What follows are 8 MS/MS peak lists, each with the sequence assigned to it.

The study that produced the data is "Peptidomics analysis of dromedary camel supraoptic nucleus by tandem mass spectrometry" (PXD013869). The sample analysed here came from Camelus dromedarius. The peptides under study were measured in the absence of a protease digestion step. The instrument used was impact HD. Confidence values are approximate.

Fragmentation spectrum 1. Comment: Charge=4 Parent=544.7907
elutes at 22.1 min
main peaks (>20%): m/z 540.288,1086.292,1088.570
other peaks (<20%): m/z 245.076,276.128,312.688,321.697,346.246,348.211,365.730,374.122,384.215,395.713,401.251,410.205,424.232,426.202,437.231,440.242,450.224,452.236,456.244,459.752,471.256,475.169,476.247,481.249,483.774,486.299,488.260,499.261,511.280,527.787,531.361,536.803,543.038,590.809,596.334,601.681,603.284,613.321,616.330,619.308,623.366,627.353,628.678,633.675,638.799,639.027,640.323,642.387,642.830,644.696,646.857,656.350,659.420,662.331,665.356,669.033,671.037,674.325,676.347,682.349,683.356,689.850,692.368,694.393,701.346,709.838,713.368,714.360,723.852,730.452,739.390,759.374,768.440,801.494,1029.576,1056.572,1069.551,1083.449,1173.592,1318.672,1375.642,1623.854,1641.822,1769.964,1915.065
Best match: DEETVRKAM(ox)EAVAAQGKAKK
Chance of being right: 0.99
Bonds covered: 11 of 19
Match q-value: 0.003
Protein's organism: Camelus dromedarius
Peak identities: 346.246 is y3 | 531.361 is y5 | 659.420 is y6 | 730.452 is y7 | 365.730 is y7++ | 801.494 is y8 | 401.251 is y8++ | 486.299 is y10++ | 440.242 is y13+++ | 601.681 is y17+++ | 644.696 is y18+++ | 483.774 is y18++++ | 245.076 is b2 | 374.122 is b3 | 475.169 is b4 | 603.284 is b10++ | 638.799 is b11++ | 426.202 is b11+++ | 1375.642 is b12 | 723.852 is b13++ | 759.374 is b14++ | 642.387 is y6-NH3 | 321.697 is y6-NH3++ | 1915.065 is y18-NH3 | 540.288 is p-H2O++++ | 1088.570 is p++

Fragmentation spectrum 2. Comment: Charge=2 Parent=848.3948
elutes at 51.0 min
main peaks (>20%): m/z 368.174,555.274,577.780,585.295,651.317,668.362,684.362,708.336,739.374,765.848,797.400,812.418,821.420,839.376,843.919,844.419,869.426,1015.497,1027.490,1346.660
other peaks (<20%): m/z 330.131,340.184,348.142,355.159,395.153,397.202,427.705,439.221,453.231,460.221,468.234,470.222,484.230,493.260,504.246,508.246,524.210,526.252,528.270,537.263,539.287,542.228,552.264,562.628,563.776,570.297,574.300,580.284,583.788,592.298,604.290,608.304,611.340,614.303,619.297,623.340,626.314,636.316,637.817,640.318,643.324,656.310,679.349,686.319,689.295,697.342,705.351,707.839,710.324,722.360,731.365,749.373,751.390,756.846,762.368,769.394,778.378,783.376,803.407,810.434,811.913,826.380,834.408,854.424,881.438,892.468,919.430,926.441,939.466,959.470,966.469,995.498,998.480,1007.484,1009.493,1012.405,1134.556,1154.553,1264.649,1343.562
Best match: AANEKAVHADFFNDF
Chance of being right: 0.99
Bonds covered: 9 of 14
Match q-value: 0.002
Protein's organism: Camelus dromedarius
Peak identities: 395.153 is y3 | 542.228 is y4 | 689.295 is y5 | 1012.405 is y8 | 585.295 is b6 | 684.362 is b7 | 821.420 is b8 | 892.468 is b9 | 1007.484 is b10 | 504.246 is b10++ | 1154.553 is b11 | 577.780 is b11++ | 651.317 is b12++ | 708.336 is b13++ | 765.848 is b14++ | 524.210 is y4-H2O | 803.407 is b8-H2O | 756.846 is b14-H2O++ | 839.376 is p-H2O++

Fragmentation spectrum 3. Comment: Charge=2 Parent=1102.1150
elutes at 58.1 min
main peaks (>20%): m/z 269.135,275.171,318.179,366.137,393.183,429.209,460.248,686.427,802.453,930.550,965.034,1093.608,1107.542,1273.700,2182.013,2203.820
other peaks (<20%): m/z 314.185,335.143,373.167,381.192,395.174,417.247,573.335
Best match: GFLVGGASLKPEFVDIINAKQ
Chance of being right: 0.90
Bonds covered: 8 of 20
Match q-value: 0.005
Protein's organism: Camelus dromedarius
Peak identities: 275.171 is y2 | 460.248 is y4 | 573.335 is y5 | 686.427 is y6 | 1273.700 is y11 | 318.179 is b3 | 417.247 is b4 | 802.453 is b9 | 930.550 is b10 | 965.034 is b19++ | 1093.608 is p-NH3++ | 314.185 is internal NAK

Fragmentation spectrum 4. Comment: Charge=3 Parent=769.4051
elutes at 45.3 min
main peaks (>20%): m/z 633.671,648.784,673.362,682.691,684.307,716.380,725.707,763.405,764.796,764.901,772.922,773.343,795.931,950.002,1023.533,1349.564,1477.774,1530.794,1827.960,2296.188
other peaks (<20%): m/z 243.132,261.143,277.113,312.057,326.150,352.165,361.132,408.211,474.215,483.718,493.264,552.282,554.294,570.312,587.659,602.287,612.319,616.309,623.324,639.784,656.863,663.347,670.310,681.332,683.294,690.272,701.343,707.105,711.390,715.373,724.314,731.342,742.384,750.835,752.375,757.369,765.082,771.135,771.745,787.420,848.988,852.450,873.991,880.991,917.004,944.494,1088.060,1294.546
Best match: ASSDIQVKELEKRASGQAFEL
Chance of being right: 0.90
Bonds covered: 9 of 20
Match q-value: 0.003
Protein's organism: Camelus dromedarius
Peak identities: 261.143 is y2 | 408.211 is y3 | 1477.774 is y13 | 917.004 is y16++ | 361.132 is b4 | 474.215 is b5 | 602.287 is b6 | 701.343 is b7 | 1827.960 is b17 | 950.002 is b18++ | 1023.533 is b19++ | 1088.060 is b20++ | 243.132 is y2-H2O | 684.307 is b7-NH3 | 763.405 is p-H2O+++

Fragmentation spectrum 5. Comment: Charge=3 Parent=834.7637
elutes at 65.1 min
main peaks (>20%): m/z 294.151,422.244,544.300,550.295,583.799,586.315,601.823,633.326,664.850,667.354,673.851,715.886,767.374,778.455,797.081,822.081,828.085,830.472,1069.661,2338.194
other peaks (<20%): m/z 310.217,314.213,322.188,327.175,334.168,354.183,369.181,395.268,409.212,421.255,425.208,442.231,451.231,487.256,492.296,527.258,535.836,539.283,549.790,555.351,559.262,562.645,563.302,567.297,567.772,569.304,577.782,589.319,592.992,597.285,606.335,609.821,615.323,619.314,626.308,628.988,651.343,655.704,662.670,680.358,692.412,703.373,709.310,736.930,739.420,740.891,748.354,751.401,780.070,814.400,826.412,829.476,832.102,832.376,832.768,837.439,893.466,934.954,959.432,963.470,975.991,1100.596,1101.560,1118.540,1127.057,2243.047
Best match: IHAVANNQDKLEFEDGSVLKQF
Chance of being right: 0.90
Bonds covered: 12 of 21
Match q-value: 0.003
Protein's organism: Camelus dromedarius
Peak identities: 294.151 is y2 | 422.244 is y3 | 778.455 is y7 | 893.466 is y8 | 322.188 is b3 | 421.255 is b4 | 492.296 is b5 | 606.335 is b6 | 963.470 is b9 | 667.354 is b12++ | 740.891 is b13++ | 934.954 is b17++ | 589.319 is b6-NH3

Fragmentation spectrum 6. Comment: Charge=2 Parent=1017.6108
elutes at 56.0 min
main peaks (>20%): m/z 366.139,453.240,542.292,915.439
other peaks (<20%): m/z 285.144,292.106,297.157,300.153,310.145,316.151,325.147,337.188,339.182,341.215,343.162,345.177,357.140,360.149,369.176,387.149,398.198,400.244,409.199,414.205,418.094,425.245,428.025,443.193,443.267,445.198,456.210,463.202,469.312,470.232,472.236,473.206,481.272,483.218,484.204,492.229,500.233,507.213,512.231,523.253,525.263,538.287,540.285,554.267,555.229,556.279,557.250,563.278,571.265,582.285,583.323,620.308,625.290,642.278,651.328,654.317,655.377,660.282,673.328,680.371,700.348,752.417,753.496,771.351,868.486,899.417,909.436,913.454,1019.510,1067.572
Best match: NKLLGKVTIAQGGVLPNIQA
Chance of being right: 0.90
Bonds covered: 6 of 19
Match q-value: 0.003
Peak identities: 542.292 is y5 | 655.377 is y6 | 868.486 is y9 | 1067.572 is y11 | 469.312 is b4 | 753.496 is b7 | 525.263 is y5-NH3

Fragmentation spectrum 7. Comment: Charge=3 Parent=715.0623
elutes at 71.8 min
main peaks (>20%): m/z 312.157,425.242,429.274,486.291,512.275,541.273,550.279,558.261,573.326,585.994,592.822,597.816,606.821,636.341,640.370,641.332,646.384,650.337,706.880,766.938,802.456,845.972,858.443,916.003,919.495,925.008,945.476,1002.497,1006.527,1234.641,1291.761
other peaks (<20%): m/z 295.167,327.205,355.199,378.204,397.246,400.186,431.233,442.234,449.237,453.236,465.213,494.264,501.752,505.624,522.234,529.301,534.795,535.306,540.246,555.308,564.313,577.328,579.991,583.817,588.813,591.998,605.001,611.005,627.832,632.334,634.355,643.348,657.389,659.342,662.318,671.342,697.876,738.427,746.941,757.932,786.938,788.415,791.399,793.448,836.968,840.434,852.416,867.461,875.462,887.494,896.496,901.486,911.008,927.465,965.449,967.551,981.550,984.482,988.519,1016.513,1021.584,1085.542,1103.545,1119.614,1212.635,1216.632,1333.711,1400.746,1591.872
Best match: LYTAKGLFRAAVPSGASTGIY
Chance of being right: 0.99
Bonds covered: 11 of 20
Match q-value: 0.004
Peak identities: 295.167 is y2 | 453.236 is y4 | 852.416 is y9 | 378.204 is b3 | 449.237 is b4 | 634.355 is b6 | 1291.761 is b12 | 646.384 is b12++ | 738.427 is b14++ | 766.938 is b15++ | 802.456 is b16++ | 845.972 is b17++ | 896.496 is b18++ | 925.008 is b19++ | 981.550 is b20++ | 431.233 is b4-H2O | 757.932 is b15-H2O++ | 793.448 is b16-H2O++ | 836.968 is b17-H2O++ | 887.494 is b18-H2O++ | 916.003 is b19-H2O++ | 355.199 is internal AVPS | 400.186 is internal PSGAS

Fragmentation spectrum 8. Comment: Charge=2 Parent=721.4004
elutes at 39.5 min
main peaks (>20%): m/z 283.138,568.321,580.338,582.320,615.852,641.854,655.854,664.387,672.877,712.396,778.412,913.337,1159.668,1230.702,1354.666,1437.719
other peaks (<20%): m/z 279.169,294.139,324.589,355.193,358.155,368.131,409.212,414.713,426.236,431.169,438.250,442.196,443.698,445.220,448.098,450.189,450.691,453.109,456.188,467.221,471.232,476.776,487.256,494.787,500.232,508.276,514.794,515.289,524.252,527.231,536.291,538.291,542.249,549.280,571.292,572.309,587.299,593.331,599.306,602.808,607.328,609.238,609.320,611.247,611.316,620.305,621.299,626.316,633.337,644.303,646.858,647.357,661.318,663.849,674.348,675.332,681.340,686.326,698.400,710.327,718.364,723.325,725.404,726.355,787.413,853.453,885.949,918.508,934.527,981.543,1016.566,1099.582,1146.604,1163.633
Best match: PNAPKRPPSAFFL
Chance of being right: 0.98
Bonds covered: 8 of 12
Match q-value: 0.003
Peak identities: 279.169 is y2 | 426.236 is y3 | 778.412 is y7 | 934.527 is y8 | 1159.668 is y10 | 580.338 is y10++ | 1230.702 is y11 | 615.852 is y11++ | 672.877 is y12++ | 283.138 is b3 | 664.387 is b6 | 1016.566 is b10 | 1163.633 is b11 | 582.320 is b11++ | 655.854 is b12++ | 647.357 is b6-NH3 | 1146.604 is b11-NH3 | 646.858 is b12-H2O++ | 712.396 is p-H2O++